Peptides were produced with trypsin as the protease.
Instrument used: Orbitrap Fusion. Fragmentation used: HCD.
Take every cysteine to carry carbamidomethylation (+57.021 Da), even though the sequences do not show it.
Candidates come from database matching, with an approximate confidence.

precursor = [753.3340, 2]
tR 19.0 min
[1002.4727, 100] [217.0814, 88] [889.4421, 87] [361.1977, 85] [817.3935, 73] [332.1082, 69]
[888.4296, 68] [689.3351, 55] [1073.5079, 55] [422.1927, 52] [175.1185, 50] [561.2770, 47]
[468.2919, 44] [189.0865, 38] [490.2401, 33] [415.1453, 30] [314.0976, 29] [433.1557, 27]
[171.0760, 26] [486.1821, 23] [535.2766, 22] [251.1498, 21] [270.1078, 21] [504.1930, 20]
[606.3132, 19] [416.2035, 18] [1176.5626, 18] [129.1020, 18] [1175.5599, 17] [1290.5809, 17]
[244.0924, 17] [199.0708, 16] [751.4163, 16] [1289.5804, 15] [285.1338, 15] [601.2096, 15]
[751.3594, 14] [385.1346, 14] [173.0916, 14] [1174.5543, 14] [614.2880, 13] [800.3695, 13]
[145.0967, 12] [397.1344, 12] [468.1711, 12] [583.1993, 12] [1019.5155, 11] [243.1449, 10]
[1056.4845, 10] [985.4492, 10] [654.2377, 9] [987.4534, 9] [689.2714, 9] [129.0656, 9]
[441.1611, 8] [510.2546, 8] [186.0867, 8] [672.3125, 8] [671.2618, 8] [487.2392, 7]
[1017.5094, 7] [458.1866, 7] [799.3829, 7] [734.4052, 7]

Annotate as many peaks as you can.
int TA-CO (145.10) | int TA (173.09) | y1 (175.12) | int AN (186.09) | a2 (189.09) | b2-H2O (199.07) | b2 (217.08) | b3-H2O (314.10) | b3 (332.11) | y2 (361.20) | b4-H2O (415.15) | b4 (433.16) | b5-H2O (486.18) | y3 (490.24) | b5 (504.19) | y4 (561.28) | b6-NH3 (601.21) | b7-H2O (671.26) | y5-NH3 (672.31) | b7 (689.27) | y5 (689.34) | y6-H2O (799.38) | y6-NH3 (800.37) | y6 (817.39) | y7 (888.43) | y8-NH3 (985.45) | y8 (1002.47) | y9-NH3 (1056.48) | y9 (1073.51) | y10 (1174.55) | y10 isotope (1175.56) | y10 2nd isotope (1176.56) | y11 (1289.58) | y11 isotope (1290.58)

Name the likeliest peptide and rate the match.
TDDTANAQQAEWR
Confidence: 99%
Alternative assignments: nothing close

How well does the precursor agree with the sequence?
By calculation the m/z is 753.3344, which means an error of -0.5 ppm.

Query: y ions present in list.
y1, y2, y3, y4, y5, y6, y7, y8, y9, y10 and y11.